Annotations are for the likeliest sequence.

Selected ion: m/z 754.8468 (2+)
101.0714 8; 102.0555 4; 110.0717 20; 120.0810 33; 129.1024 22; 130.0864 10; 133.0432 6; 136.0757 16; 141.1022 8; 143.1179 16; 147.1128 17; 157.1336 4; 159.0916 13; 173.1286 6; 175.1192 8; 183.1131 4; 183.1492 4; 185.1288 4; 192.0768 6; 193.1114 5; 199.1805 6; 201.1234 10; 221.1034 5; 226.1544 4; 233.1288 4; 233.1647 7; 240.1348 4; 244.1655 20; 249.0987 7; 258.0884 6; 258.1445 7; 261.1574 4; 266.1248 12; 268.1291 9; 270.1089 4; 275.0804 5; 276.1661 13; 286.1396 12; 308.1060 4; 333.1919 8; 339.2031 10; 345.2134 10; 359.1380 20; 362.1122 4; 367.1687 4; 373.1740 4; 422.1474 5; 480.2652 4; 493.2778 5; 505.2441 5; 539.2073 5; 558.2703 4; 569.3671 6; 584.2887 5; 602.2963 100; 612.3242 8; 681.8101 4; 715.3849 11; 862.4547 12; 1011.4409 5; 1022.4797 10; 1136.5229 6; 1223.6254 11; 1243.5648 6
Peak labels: 147.1128 [y1 +K], 333.1919 [y2 +W], 480.2652 [y3 +F], 1243.5648 [y10], 266.1248 [b2 +[Carbamidomethyl]-AH], 367.1687 [b3 +T], 129.1024 [y1-18], 130.0864 [y1-17], 681.8101 [y11-18^2], 101.0714 [a1], 110.0717 [immonium H], 120.0810 [immonium F], 159.0916 [immonium W]
Top hit: [Carbamidomethyl]-AHTMTDDVTFWK
Confidence in the match: 0.20
Not ruled out: AH[Carbamidomethyl]TMTDDVTFWK 0.15; something unlisted 0.65
Measured neutral mass: 1507.679 Da

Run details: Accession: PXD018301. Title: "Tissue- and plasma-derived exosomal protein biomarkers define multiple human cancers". Species in the dataset: Homo sapiens and Mus musculus. Sample details: strain: 4T1 (breast cancer cell line); material: exosomes from cell culture supernatant; extract: sequential ultracentrifugation, tryptic digest. The proteins had been digested by trypsin. Ion dissociation was performed by HCD.